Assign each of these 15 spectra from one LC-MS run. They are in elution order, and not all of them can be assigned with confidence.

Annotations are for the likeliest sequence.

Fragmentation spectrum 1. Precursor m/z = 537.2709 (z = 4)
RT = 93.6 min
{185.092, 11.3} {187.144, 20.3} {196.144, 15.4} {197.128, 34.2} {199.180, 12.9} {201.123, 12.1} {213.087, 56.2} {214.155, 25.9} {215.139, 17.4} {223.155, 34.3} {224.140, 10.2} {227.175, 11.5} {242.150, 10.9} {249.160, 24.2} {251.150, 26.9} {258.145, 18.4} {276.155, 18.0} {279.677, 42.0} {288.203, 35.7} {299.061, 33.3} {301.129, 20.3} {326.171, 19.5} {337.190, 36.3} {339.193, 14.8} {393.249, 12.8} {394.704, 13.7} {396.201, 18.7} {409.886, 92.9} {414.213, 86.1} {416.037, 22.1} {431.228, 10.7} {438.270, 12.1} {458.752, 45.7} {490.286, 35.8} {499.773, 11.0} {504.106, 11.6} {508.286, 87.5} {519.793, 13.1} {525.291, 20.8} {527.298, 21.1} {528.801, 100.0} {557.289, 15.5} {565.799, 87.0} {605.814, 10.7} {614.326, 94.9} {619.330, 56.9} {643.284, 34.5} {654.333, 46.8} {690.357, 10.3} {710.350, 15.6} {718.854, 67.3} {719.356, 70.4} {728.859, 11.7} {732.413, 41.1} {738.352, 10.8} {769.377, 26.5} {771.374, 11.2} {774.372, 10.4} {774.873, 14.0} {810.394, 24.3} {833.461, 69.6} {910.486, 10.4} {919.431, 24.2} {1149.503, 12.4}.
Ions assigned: DP-CO internal = 185.092; DP internal = 213.087; HI-CO internal = 223.155; a2 = 249.160; HI internal = 251.150; y4(2+) = 279.677; YH internal = 301.129; y5(2+) = 337.190; y8(3+) = 339.193; y6(2+) = 394.704; b3-H2O = 396.201; y10(3+) = 409.886; b3 = 414.213; y7(2+) = 458.752; y8-NH3(2+) = 499.773; y8(2+) = 508.286; b4 = 527.298; y9-NH3(2+) = 557.289; y9(2+) = 565.799; y10-NH3(2+) = 605.814; y10(2+) = 614.326; b5 = 690.357; y12(2+) = 728.859; y6-NH3 = 771.374; y13(2+) = 810.394; b7 = 919.431
Rank 1: LYHIYNDPDVKDDLNRR
Chance of being right: 0.99
Runners-up: none
Further peaks fit a co-eluting peptide: QLTLETIEK (2+), giving b2 = 242.150; y2 = 276.155; y4 = 490.286; y5 = 619.330; y6 = 732.413; y7 = 833.461

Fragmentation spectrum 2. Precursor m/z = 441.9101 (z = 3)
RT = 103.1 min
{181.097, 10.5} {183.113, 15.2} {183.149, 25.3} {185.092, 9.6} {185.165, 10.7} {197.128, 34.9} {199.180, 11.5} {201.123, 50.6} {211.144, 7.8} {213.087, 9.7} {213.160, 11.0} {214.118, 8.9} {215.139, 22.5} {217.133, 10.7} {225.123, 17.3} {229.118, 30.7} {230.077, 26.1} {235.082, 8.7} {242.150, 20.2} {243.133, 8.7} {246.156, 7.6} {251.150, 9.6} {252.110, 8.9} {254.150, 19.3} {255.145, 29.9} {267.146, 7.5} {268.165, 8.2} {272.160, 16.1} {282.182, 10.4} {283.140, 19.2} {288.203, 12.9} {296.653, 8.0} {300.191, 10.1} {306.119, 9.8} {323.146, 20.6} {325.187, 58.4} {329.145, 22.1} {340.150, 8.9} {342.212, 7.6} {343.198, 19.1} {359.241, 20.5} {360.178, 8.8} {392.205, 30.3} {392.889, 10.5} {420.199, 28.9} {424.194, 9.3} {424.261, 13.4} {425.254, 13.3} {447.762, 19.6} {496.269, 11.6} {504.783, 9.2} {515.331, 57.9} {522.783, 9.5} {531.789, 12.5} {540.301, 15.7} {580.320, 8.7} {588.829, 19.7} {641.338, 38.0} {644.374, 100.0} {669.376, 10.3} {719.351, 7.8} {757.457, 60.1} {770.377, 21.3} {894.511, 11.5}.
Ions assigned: a2 = 217.133; y2 = 246.156; PAN internal = 283.140; ANH internal = 323.146; y3-NH3 = 342.212; y3 = 359.241; y11(3+) = 392.889; PANH internal = 420.199; y8(2+) = 447.762; y9-NH3(2+) = 496.269; y9(2+) = 504.783; y5 = 515.331; y10-NH3(2+) = 531.789; y10(2+) = 540.301; y11-NH3(2+) = 580.320; y11(2+) = 588.829; y6 = 644.374; y7 = 757.457; y8 = 894.511
Rank 1: FPANHIEGVLAR
Chance of being right: 0.99
Runners-up: none

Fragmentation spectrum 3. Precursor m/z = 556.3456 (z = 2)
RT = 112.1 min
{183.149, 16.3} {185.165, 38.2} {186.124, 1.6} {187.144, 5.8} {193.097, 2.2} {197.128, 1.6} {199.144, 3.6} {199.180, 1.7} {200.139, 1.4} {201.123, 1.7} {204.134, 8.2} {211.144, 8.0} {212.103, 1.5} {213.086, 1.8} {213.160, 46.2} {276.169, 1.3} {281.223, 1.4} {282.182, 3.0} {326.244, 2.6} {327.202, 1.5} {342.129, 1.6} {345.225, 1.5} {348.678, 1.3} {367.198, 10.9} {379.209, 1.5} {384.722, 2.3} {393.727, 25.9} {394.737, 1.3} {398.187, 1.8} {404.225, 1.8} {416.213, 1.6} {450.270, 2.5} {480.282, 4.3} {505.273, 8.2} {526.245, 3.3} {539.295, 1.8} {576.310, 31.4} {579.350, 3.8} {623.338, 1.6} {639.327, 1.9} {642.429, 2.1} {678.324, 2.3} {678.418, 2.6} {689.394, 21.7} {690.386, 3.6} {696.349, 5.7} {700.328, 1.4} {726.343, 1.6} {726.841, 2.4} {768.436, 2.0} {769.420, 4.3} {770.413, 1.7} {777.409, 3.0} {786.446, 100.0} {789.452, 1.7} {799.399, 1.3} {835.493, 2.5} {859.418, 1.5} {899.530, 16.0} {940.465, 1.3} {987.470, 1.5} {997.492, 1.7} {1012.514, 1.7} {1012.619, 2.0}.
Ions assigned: LP-CO internal = 183.149; a2 = 185.165; LP internal = 211.144; b2 = 213.160; y2 = 276.169; PLA internal = 282.182; b3 = 326.244; y7-H2O(2+) = 384.722; y7(2+) = 393.727; y3 = 404.225; y8(2+) = 450.270; y4 = 505.273; y5 = 576.310; y6 = 689.394; y7-H2O = 768.436; y7-NH3 = 769.420; y7 = 786.446; y8 = 899.530; y9 = 1012.619
Rank 1: VLLPLATQTR
Chance of being right: 0.99
Runners-up: none

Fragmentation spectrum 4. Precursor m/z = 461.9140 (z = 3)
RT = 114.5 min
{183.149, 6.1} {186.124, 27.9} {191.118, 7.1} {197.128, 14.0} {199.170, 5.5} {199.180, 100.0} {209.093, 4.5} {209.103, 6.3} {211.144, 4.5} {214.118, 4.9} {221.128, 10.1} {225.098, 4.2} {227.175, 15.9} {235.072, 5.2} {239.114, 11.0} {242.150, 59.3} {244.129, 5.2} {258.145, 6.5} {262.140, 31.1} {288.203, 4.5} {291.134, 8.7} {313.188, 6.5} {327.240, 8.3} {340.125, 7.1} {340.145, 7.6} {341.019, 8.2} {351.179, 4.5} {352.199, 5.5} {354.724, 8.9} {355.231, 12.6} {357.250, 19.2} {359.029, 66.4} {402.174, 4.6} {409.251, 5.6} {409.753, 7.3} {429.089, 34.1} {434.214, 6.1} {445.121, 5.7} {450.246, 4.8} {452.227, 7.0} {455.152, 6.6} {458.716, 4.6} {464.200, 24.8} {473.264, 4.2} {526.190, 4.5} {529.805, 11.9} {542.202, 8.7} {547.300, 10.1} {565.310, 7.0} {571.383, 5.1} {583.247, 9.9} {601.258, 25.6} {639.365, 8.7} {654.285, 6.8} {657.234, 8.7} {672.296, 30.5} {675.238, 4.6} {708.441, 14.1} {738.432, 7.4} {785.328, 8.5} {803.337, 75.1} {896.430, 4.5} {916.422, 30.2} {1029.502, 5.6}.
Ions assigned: a2 = 199.180; AH internal = 209.103; HS internal = 225.098; b2 = 227.175; IGA internal = 242.150; y2-H2O = 244.129; y2 = 262.140; a4 = 327.240; HSD internal = 340.125; MAH internal = 340.145; b4 = 355.231; y7(2+) = 402.174; HSDD internal = 455.152; y8(2+) = 458.716; y4 = 464.200; y5-H2O = 583.247; y5 = 601.258; y6-H2O = 654.285; y6 = 672.296; y7-H2O = 785.328; y7 = 803.337; y8 = 916.422; y9 = 1029.502
Rank 1: LIGALIMAHSDDK
Chance of being right: 0.99
Runners-up: none

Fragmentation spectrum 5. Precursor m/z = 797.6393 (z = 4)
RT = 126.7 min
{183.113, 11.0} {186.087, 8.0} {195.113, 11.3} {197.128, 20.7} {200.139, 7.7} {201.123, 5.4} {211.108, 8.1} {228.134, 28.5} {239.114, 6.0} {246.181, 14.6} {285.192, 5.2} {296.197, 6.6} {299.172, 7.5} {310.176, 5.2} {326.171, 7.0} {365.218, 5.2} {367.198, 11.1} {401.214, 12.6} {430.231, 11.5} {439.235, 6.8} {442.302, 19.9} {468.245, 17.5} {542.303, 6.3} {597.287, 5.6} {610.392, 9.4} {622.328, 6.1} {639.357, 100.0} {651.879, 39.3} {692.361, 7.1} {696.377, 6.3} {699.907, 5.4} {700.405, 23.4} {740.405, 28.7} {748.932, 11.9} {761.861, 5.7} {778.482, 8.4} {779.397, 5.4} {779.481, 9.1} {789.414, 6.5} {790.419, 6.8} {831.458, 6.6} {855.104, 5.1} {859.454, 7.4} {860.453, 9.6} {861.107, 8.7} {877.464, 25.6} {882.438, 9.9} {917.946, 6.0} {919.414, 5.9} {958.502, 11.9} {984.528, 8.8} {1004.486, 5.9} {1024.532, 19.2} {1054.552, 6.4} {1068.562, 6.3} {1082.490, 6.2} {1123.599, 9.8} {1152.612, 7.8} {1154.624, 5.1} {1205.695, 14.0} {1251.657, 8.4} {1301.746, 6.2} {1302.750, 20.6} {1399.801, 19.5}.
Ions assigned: a2 = 200.139; b2-NH3 = 211.108; b2 = 228.134; b3 = 299.172; y9-H2O(2+) = 430.231; y9(2+) = 439.235; y6 = 542.303; y7-NH3 = 622.328; y7 = 639.357; y8 = 740.405; y9-H2O = 859.454; y9 = 877.464; y24(3+) = 882.438; y10 = 1024.532; y11 = 1123.599; y12 = 1251.657
Rank 1: INAEDPEHM(ox)FRPSPGEIQVFHTPGGPGVR
Chance of being right: 0.90
Runners-up: none

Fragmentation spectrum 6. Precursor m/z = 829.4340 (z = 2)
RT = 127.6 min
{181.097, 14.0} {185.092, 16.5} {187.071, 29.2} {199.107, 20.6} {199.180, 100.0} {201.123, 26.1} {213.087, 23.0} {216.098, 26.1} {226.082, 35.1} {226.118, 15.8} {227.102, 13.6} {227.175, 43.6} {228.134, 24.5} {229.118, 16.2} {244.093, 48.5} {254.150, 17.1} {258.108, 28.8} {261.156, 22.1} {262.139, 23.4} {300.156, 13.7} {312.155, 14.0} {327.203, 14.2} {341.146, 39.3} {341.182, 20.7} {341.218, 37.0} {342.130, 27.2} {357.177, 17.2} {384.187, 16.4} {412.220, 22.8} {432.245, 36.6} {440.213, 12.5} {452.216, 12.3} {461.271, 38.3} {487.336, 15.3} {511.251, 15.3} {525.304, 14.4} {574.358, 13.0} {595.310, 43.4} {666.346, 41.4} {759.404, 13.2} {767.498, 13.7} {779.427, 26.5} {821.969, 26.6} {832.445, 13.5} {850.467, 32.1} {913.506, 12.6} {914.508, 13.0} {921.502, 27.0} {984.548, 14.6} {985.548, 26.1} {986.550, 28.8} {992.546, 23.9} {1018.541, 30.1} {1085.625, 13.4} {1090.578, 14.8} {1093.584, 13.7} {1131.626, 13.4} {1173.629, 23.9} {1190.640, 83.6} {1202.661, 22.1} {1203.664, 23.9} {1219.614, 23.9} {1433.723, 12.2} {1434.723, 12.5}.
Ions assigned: a2 = 201.123; b2 = 229.118; b3 = 300.156; b5-CH4SO = 511.251; y9 = 913.506; y9 iso1 = 914.508; y10 = 984.548
Rank 1: DLAM(ox)QVAAAAPIEVSR
Chance of being right: 0.90
Runners-up: none

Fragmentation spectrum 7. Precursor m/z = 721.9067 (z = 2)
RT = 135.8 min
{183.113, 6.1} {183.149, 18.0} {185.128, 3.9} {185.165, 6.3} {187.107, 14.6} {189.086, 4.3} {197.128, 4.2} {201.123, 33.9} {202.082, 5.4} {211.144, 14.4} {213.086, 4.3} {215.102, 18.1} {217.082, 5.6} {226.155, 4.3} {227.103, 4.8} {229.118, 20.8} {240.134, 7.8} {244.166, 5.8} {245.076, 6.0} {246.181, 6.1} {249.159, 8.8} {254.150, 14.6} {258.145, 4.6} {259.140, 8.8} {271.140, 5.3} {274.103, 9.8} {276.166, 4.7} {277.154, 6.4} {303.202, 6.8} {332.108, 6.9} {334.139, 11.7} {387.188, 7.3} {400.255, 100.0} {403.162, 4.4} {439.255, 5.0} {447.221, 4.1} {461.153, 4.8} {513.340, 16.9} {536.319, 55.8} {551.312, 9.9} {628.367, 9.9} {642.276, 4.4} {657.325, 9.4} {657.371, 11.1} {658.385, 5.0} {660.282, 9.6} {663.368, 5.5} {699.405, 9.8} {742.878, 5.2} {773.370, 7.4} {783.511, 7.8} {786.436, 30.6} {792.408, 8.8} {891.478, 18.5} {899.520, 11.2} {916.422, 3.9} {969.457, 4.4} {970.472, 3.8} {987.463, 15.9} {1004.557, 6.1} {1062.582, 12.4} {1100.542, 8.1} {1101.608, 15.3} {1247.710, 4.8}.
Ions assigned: a2 = 201.123; b2 = 229.118; b4 = 439.255; y11(2+) = 551.312; y7 = 663.368; y8 = 792.408; y9 = 891.478; y10 = 1004.557; y11 = 1101.608
Rank 1: DLLPIVEGTAVSTK
Chance of being right: 0.90
Runners-up: none
Further peaks fit a co-eluting peptide: VDISEDEKAIYLSADIPGVK (3+), giving b2 = 215.102; y2 = 246.181; y3 = 303.202; y4 = 400.255; y5 = 513.340; y6 = 628.367; y7 = 699.405; y8 = 786.436; y9 = 899.520; b8 = 916.422; b9 = 987.463; y10 = 1062.582; b10 = 1100.542

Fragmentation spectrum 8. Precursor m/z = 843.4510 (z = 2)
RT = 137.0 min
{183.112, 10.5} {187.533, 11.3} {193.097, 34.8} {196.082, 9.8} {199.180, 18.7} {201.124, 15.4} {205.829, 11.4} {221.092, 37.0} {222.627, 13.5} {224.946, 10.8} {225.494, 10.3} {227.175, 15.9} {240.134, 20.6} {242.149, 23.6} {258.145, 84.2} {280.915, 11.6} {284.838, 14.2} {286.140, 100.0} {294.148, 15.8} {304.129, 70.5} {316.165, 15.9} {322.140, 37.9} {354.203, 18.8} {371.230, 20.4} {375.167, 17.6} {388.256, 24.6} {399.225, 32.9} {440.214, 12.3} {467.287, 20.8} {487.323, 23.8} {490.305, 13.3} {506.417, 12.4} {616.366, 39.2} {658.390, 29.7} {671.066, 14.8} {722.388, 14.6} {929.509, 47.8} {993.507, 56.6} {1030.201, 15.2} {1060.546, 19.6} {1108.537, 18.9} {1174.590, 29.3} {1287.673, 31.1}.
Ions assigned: a3 = 258.145; b3 = 286.140; y3-NH3 = 371.230; y3 = 388.256; b4 = 399.225; y4 = 487.323; y5 = 616.366; y9 = 1060.546; y10 = 1174.590; y11 = 1287.673
Rank 1: DGIILNDETVEVLQK
Chance of being right: 0.99
Runners-up: none
Further peaks fit a co-eluting peptide: GYTAWDPSSPAFLM(ox)K (2+), giving b2 = 221.092; y2 = 294.148; b3 = 322.140; y6 = 722.388; y9 = 993.507; y10 = 1108.537

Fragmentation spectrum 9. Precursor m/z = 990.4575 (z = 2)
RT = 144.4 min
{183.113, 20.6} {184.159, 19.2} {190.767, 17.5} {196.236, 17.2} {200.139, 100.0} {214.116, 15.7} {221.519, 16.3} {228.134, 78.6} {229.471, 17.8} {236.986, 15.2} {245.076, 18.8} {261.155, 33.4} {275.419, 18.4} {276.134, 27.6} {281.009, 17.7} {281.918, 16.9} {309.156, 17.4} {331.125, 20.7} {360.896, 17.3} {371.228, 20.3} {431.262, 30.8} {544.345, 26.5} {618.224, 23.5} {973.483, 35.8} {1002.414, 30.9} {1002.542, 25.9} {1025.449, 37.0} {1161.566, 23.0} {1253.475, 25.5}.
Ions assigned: a2 = 200.139; b2 = 228.134; y2 = 261.155; QSD internal = 331.125; y4 = 431.262; y5 = 544.345; PEEMM internal = 618.224; y10 = 1161.566
Rank 1: NIFQSDNPEEMMLAVNK
Chance of being right: 0.90
Runners-up: none

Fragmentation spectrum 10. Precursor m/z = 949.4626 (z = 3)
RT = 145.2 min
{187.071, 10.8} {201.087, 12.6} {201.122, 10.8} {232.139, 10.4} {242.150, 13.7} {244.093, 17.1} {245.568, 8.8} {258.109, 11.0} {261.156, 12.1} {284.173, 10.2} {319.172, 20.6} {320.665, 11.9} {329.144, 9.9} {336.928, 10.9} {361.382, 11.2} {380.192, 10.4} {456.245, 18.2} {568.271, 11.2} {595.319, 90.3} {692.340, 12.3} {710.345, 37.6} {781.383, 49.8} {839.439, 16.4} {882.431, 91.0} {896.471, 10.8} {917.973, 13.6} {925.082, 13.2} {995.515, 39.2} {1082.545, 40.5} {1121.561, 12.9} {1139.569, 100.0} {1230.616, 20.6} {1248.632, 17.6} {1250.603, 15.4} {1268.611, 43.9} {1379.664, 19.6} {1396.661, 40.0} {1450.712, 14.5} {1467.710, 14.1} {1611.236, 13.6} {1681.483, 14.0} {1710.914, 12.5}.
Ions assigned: GE internal = 187.071; AE internal = 201.087; SL internal = 201.122; y2 = 232.139; GGE internal = 244.093; GAE internal = 258.109; y3 = 319.172; AGAE internal = 329.144; b5 = 456.245; y5 = 595.319; y6-H2O = 692.340; y6 = 710.345; y7 = 781.383; b8 = 839.439; y8 = 882.431; y9 = 995.515; y10 = 1082.545; y11-H2O = 1121.561; y11 = 1139.569; b13-H2O = 1230.616; b13 = 1248.632; y12-H2O = 1250.603; y12 = 1268.611; b14 = 1379.664; y14 = 1396.661; b15 = 1450.712; y15 = 1467.710
Rank 1: LGGEVVFHGPPSAMAGAEGSLTADYLSGR
Chance of being right: 0.99
Runners-up: none

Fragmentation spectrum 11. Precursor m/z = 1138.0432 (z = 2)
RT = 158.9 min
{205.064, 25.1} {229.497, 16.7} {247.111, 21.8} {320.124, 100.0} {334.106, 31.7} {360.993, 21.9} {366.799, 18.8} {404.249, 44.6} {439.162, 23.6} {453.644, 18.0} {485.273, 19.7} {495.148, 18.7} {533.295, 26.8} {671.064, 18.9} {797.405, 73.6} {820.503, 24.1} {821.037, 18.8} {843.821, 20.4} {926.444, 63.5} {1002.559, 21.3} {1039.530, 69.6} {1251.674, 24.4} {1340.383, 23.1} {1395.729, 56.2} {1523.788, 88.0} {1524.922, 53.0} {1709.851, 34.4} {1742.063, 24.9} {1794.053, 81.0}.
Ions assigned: M(ox)G internal = 205.064; VM(ox) internal = 247.111; b3 = 320.124; M(ox)GE internal = 334.106; y4 = 404.249; y5 = 533.295; y7 = 797.405; y8 = 926.444; y9 = 1039.530; y11 = 1251.674; y13 = 1395.729; y15 = 1523.788; y17 = 1709.851
Rank 1: DGFVM(ox)GEGAGSLVIETYESAVK
Chance of being right: 0.90
Runners-up: none

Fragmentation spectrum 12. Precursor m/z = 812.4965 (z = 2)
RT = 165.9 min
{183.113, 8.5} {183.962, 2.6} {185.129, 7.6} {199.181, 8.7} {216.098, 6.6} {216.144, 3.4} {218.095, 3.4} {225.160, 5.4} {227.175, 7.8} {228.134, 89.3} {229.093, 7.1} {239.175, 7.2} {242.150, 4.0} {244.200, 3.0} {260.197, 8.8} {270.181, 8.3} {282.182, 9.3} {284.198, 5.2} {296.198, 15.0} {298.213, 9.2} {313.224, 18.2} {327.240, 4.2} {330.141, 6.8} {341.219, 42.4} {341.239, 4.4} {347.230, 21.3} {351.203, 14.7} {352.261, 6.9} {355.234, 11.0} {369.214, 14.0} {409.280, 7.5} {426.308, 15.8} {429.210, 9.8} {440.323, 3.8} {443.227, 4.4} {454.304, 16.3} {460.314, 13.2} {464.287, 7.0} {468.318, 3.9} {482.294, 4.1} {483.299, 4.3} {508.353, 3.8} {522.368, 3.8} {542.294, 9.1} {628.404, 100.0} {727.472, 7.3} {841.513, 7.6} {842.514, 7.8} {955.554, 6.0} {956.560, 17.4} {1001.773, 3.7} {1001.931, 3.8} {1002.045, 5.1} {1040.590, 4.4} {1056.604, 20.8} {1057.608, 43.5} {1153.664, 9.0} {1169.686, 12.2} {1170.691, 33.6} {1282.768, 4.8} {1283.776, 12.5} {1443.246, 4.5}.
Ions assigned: AL internal = 185.129; LL-CO internal = 199.181; TN internal = 216.098; LL internal = 227.175; b3 = 228.134; NN internal = 229.093; y2 = 260.197; PAL internal = 282.182; VAL internal = 284.198; ALL internal = 298.213; a4 = 313.224; TNN internal = 330.141; b4 = 341.219; y3 = 347.230; PALS internal = 369.214; a5 = 426.308; TNNV internal = 429.210; LTNN internal = 443.227; b5 = 454.304; y4 = 460.314; PALSL internal = 482.294; y6 = 628.404; y7 = 727.472; y8 = 841.513; y8 iso1 = 842.514; y9 = 955.554; y9 iso1 = 956.560; y10 = 1056.604; y10 iso1 = 1057.608; y11 = 1169.686; y11 iso1 = 1170.691; y12 = 1282.768; y12 iso1 = 1283.776
Rank 1: GVALLLTNNVPALSLK with an M+1 precursor
Chance of being right: 0.90
Runners-up: none

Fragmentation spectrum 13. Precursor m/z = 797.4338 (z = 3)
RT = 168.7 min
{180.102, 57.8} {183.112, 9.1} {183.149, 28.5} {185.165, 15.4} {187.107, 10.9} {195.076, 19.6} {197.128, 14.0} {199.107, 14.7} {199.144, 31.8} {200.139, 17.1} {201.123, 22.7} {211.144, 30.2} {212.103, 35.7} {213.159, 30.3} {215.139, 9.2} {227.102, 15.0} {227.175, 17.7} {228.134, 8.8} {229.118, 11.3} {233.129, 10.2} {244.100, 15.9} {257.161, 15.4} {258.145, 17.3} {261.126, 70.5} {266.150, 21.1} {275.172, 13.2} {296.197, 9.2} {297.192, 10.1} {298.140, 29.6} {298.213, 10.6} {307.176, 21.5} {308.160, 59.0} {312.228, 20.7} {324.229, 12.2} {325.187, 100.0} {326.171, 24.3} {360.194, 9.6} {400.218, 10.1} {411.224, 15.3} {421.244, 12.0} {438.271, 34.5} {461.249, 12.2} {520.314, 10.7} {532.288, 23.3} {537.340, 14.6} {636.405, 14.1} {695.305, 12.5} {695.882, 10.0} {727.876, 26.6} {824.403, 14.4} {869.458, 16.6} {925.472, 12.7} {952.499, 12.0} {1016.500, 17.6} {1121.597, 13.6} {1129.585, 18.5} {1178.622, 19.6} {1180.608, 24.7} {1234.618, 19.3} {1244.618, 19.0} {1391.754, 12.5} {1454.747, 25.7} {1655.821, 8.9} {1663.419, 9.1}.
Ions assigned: PI-CO internal = 183.149; IV-CO internal = 185.165; VS internal = 187.107; b2-NH3 = 195.076; VV internal = 199.144; LD-CO internal = 201.123; PI internal = 211.144; b2 = 212.103; IV internal = 213.159; II internal = 227.175; LD internal = 229.118; y2-H2O = 257.161; y2-NH3 = 258.145; IM(ox) internal = 261.126; y2 = 275.172; a3 = 297.192; VVV internal = 298.213; b3-H2O = 307.176; b3-NH3 = 308.160; IVV internal = 312.228; PII internal = 324.229; b3 = 325.187; PLD internal = 326.171; VVSN internal = 400.218; b4-NH3 = 421.244; b4 = 438.271; y3 = 461.249; b5-NH3 = 520.314; y4 = 532.288; b5 = 537.340; b6 = 636.405; y12-CH4SO(2+) = 695.882; y12(2+) = 727.876; y7 = 869.458; y8-CH4SO = 952.499; y8 = 1016.500; y9 = 1129.585; y10-CH4SO = 1180.608; y10 = 1244.618; y12 = 1454.747; y14 = 1655.821
Rank 1: NPIIVVVSNPLDIM(ox)THVAWQK
Chance of being right: 0.99
Runners-up: none

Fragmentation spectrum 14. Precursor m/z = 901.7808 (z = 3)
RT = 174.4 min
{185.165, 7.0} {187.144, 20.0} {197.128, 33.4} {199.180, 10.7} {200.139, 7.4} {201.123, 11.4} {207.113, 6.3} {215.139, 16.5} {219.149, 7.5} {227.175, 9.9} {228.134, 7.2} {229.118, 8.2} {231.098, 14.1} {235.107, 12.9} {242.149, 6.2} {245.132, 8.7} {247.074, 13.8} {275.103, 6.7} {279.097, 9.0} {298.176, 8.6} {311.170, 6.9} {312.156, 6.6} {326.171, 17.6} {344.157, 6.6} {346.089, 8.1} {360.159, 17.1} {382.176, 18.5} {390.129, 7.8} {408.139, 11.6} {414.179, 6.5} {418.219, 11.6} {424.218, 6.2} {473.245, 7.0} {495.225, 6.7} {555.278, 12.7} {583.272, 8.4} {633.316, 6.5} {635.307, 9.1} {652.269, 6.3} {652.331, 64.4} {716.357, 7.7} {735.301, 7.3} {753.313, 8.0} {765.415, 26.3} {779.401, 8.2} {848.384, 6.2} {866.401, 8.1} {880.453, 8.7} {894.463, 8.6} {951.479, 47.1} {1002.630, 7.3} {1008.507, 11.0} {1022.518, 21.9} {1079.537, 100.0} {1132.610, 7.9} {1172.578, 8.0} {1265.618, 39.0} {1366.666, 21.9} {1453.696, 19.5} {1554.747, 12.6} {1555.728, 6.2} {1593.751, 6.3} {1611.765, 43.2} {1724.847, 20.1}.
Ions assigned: a2 = 187.144; b2-H2O = 197.128; LI-CO internal = 199.180; b2 = 215.139; LI internal = 227.175; TE internal = 231.098; ML internal = 245.132; DM internal = 247.074; YD internal = 279.097; b3-H2O = 326.171; DML internal = 360.159; EYD-H2O internal = 390.129; EYD internal = 408.139; y3 = 418.219; DMLI internal = 473.245; y4 = 555.278; y11(2+) = 633.316; y5-NH3 = 635.307; y5 = 652.331; b6-H2O = 735.301; b6 = 753.313; y6 = 765.415; b7-H2O = 848.384; b7 = 866.401; y7 = 894.463; y8 = 951.479; y9 = 1022.518; y10 = 1079.537; y11 = 1265.618; y12 = 1366.666; y13 = 1453.696; y14 = 1554.747; y15-H2O = 1593.751; y15 = 1611.765; y16 = 1724.847
Rank 1: LTEYDMLIIGTSTWGAGELPHGWR
Chance of being right: 0.99
Runners-up: none

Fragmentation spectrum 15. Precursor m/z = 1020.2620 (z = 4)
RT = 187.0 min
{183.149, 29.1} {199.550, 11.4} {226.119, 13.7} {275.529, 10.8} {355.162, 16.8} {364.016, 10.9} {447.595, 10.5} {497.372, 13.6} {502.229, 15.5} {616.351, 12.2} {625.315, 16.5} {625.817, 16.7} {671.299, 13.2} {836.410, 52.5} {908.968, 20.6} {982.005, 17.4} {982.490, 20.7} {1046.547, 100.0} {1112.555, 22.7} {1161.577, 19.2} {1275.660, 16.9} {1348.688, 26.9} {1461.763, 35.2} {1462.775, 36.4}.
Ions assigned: PQ internal = 226.119; PQE internal = 355.162; PQEF internal = 502.229; b10(2+) = 625.315; b10(2+) iso1 = 625.817; y8 = 836.410; b16(2+) = 982.005; y10 = 1046.547; b9 = 1112.555; y11 = 1161.577; b11 = 1348.688; b12 = 1461.763; b12 iso1 = 1462.775
Rank 1: YLDIDHEIIHVIPQEFIVDDQDGVLDPIGMAGTIMR
Chance of being right: 0.60
Runners-up: none

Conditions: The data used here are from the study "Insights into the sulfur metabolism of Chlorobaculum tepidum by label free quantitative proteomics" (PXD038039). The sample material stems from Chlorobaculum tepidum TLS. Sample details: material: whole cell lysate; time: 20 hours post incubation. Digest: trypsin. The fragments were produced by HCD.